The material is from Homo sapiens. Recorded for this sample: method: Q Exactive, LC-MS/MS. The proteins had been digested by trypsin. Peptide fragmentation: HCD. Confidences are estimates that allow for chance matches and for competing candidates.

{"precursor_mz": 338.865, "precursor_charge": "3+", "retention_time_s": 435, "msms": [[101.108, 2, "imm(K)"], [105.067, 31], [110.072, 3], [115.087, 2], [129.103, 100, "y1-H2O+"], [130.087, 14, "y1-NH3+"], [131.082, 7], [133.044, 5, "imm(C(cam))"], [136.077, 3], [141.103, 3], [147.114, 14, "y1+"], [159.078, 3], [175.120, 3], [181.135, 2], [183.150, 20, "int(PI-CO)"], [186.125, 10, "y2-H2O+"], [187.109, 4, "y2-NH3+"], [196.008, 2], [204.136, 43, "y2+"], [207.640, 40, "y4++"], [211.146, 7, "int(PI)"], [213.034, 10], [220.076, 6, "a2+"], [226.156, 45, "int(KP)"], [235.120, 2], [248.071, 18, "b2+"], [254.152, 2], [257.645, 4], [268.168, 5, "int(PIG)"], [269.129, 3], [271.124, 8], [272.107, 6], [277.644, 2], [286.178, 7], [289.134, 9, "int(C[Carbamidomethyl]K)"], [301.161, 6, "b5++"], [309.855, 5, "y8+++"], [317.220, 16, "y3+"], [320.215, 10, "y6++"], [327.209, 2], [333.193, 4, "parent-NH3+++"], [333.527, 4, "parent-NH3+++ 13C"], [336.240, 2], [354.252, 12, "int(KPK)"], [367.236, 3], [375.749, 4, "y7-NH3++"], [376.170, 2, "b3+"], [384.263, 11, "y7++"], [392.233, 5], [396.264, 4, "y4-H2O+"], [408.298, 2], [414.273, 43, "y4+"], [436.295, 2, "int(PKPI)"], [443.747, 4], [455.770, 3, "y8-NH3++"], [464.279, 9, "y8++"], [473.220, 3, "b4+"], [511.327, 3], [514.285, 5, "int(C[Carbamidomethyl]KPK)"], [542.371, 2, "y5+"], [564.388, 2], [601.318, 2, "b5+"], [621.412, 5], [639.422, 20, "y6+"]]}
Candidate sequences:
  SC[Carbamidomethyl]KPKPIGK [99%]
PTMs: carbamidomethylation on C2 | Molecular formula: C44H79N13O12S | Calculated mass: 1013.5692 Da | Intensity explained: 79% | Cleavages seen: 8 of 8 | Source protein: C-1-tetrahydrofolate synthase, cytoplasmic (MTHFD1, P11586) | Protein positions: 325-333 | Observed mass: 1013.573 Da | Residues the ladder does not order: none